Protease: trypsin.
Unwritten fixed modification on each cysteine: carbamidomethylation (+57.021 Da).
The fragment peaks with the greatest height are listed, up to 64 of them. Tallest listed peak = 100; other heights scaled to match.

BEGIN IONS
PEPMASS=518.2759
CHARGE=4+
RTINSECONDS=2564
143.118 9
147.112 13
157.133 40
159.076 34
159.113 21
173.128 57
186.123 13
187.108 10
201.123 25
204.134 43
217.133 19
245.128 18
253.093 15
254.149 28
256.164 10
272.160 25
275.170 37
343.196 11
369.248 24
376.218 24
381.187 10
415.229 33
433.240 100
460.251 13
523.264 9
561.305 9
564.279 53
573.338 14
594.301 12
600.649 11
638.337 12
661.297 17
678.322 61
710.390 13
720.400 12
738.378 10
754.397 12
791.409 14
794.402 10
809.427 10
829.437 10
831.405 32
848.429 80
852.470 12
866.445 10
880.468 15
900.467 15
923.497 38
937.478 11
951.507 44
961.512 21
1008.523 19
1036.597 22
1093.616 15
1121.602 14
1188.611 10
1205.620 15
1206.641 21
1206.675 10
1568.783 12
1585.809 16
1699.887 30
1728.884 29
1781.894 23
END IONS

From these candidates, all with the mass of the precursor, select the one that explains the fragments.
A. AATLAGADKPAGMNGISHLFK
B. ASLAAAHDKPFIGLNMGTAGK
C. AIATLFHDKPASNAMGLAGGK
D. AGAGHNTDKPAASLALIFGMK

Selected: B, ASLAAAHDKPFIGLNMGTAGK. Matched ions (b and y): 3 for A, 14 for B, 4 for C and 2 for D.

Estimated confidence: 0.99
Peak identities:
| m/z | ion |
|---|---|
| 147.112 | y1 |
| 159.076 | b2 |
| 173.128 | internal-SL-CO |
| 186.123 | y2-H2O |
| 187.108 | y2-NH3 |
| 201.123 | internal-SL |
| 204.134 | y2 |
| 217.133 | internal-PF-CO |
| 245.128 | internal-PF |
| 253.093 | internal-HD |
| 254.149 | b3-H2O |
| 256.164 | internal-LAA |
| 272.160 | b3 |
| 275.170 | y3 |
| 343.196 | b4 |
| 376.218 | y4 |
| 381.187 | internal-HDK |
| 415.229 | y5-H2O |
| 433.240 | y5 |
| 564.279 | y6 |
| 661.297 | y7-NH3 |
| 678.322 | y7 |
| 791.409 | y8 |
| 831.405 | y9-NH3 |
| 848.429 | y9 |
| 961.512 | y10 |
| 1188.611 | y12-NH3 |
| 1568.783 | y15-NH3 |
| 1585.809 | y15 |
| 1781.894 | y18-NH3 |